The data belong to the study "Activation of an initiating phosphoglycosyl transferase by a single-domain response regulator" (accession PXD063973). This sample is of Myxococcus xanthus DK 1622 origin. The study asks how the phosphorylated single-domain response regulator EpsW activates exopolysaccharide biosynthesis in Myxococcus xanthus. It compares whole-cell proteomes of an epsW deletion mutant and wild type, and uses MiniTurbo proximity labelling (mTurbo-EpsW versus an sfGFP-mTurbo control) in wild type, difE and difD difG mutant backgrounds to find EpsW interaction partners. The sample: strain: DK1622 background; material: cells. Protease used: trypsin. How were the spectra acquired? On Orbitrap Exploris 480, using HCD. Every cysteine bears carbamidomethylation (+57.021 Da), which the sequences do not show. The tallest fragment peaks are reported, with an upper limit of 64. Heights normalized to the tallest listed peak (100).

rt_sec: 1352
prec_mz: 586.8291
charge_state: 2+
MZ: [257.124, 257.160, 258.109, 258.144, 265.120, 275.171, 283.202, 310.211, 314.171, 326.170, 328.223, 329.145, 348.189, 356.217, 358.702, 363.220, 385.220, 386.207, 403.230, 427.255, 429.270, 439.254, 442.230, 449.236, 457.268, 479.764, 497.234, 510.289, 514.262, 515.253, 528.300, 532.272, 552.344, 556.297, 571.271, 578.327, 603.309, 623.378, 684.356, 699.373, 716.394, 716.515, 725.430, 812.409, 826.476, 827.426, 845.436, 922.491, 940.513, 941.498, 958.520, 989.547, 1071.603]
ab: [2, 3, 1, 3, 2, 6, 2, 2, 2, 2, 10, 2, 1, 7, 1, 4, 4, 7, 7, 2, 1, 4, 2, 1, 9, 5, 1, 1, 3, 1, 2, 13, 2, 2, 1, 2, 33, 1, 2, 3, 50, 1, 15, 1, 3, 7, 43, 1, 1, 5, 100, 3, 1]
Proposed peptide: TILELAEQQK
Match probability: 99%
Elemental formula: C51H89N13O18
Precursor error: -1.0 ppm
Bonds covered: 8 of 9
Measured neutral mass: 1171.644 Da
Order not fixed by the main ion series: Q9-K10
Peak identities: {"y2 +QK": 275.171, "y3 +Q": 403.230, "y4 +E": 532.272, "y5 +A": 603.309, "y6 +L": 716.394, "y6++": 358.702, "y7 +E": 845.436, "y8 +L": 958.520, "y8++": 479.764, "y9 +I": 1071.603, "b3 +TIL": 328.223, "b4 +E": 457.268, "y2-H2O": 257.160, "y2-NH3": 258.144, "y3-H2O": 385.220, "y3-NH3": 386.207, "y4-H2O": 514.262, "y6-NH3": 699.373, "y7-H2O": 827.426, "y8-H2O": 940.513, "y8-NH3": 941.498, "b3-H2O": 310.211, "b4-H2O": 439.254, "b5-H2O": 552.344, "b6-H2O": 623.378, "a4": 429.270, "QQ internal": 257.124, "EQ internal": 258.109, "ELA internal": 314.171, "AEQ internal": 329.145, "ILE internal": 356.217, "LELA internal": 427.255, "LAEQ internal": 442.230}